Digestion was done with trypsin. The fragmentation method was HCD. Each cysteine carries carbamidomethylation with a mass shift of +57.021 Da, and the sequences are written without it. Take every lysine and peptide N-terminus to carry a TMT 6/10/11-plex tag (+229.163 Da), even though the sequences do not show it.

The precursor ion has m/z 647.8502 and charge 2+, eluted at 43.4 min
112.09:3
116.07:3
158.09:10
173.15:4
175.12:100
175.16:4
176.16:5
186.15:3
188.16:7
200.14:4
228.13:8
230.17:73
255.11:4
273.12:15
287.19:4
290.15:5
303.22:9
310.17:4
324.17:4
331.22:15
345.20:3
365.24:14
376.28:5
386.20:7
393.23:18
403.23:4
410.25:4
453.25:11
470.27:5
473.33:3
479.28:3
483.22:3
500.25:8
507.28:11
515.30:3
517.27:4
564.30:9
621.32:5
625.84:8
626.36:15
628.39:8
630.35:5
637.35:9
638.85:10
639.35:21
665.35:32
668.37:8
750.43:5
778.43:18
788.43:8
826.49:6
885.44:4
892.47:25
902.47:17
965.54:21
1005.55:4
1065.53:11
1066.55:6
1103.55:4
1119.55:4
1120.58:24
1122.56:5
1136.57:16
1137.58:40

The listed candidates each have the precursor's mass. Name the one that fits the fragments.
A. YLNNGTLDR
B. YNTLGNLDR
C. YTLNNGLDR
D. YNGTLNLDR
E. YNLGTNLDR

Answer: D

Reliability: 99%
Peak assignments:
  112.09 Imm-R-NH3
  158.09 y1-NH3
  175.12 y1
  200.14 int(LN-CO)
  228.13 int(LN)
  230.17 tag ion
  273.12 y2-NH3
  290.15 y2
  365.24 a1
  386.20 y3-NH3
  393.23 b1
  403.23 y3
  479.28 a2
  500.25 y4-NH3
  507.28 b2
  517.27 y4
  564.30 b3
  630.35 y5
  637.35 a4
  638.85 precursor-H2O²⁺
  665.35 b4
  750.43 a5
  778.43 b5
  788.43 y7
  885.44 y8-NH3
  892.47 b6
  902.47 y8
  1005.55 b7
  1103.55 b8-NH3
  1120.58 b8
Probable co-eluting peptide: TPSLPTPPTR (2+), giving y4 470.27, b3 515.30, b4 628.39, y6 668.37, b6 826.49, y9 965.54